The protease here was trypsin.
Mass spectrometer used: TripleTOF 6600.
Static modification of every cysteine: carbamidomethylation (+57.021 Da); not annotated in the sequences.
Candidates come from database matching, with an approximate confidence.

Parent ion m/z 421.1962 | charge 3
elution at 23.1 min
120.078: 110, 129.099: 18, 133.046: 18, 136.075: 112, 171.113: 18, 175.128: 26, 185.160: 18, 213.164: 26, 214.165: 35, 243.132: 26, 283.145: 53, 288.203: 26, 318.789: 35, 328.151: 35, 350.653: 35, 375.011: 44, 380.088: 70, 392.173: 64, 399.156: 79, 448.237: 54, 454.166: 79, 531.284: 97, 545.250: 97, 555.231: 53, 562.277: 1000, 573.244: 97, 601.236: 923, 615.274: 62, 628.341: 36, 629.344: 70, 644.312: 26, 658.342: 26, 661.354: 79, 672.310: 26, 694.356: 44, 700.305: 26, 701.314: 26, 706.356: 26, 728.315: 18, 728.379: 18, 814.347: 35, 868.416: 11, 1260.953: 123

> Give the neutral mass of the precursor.
1260.567 Da. Working: subtract the proton mass 1.00728 from the m/z, then multiply by 3.

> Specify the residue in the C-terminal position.
R (arginine).

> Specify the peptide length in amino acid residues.
Its length is 10 residues.

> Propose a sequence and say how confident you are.
DHSNFVNCIR (firm, 99%)

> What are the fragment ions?
120.078 imm. F
288.203 y2
350.653 b6++
448.237 y3
454.166 b4
545.250 y4-NH3
562.277 y4
573.244 a5
601.236 b5
644.312 y5-NH3
672.310 a6
700.305 b6
814.347 b7

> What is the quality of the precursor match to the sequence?
The m/z calculates to 421.1963, so the error is -0.1 ppm.

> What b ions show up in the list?
b4, b5, b6 and b7.

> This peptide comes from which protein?
Actin-interacting protein like (CEY00_Acc26583, A0A2R6PTV5), residues 188 to 197.